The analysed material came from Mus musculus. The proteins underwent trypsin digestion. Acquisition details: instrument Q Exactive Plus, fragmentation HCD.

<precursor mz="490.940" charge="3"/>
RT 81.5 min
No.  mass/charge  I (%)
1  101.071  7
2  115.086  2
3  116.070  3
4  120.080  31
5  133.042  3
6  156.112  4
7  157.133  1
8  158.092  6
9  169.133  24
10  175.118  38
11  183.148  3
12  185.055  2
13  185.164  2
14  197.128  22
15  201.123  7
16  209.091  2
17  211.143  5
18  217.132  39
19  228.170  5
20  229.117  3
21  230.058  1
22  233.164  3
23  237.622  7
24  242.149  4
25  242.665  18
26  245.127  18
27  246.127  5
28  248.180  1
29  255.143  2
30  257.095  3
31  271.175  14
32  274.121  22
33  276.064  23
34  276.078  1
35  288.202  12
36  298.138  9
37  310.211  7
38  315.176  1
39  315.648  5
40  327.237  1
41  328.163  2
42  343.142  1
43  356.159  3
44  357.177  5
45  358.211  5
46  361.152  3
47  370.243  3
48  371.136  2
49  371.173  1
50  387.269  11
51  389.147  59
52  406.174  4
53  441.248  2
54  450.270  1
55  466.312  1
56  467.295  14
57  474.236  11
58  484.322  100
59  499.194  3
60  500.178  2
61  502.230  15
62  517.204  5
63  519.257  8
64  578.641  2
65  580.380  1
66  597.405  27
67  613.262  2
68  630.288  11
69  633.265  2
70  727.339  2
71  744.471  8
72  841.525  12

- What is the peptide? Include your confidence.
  {"LC(+57.02)DIQPFLPVLR": 0.99}

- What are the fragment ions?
  101.071 -> immonium Q, 120.080 -> immonium F, 133.042 -> immonium C(cam), 158.092 -> y1-NH3+, 169.133 -> internal PV-CO, 175.118 -> y1+, 183.148 -> internal LP-CO, 197.128 -> internal PV, 201.123 -> internal DI-CO, 211.143 -> internal LP, 217.132 -> internal PF-CO, 229.117 -> internal DI, 242.149 -> internal IQ, 242.665 -> y4++, 245.127 -> internal PF, 246.127 -> a2+, 271.175 -> y2-NH3+, 274.121 -> b2+, 276.064 -> internal C(+57.02)D, 288.202 -> y2+, 310.211 -> internal LPV, 357.177 -> internal DIQ, 358.211 -> internal PFL, 361.152 -> a3+, 370.243 -> y3-NH3+, 371.136 -> b3-H2O+, 387.269 -> y3+, 389.147 -> b3+, 466.312 -> y4-H2O+, 467.295 -> y4-NH3+, 474.236 -> a4+, 484.322 -> y4+, 502.230 -> b4+, 517.204 -> internal C(+57.02)DIQ, 580.380 -> y5-NH3+, 597.405 -> y5+, 613.262 -> b5-NH3+, 630.288 -> b5+, 727.339 -> b6+, 744.471 -> y6+, 841.525 -> y7+

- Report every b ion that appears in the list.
  b2, b3, b4, b5 and b6.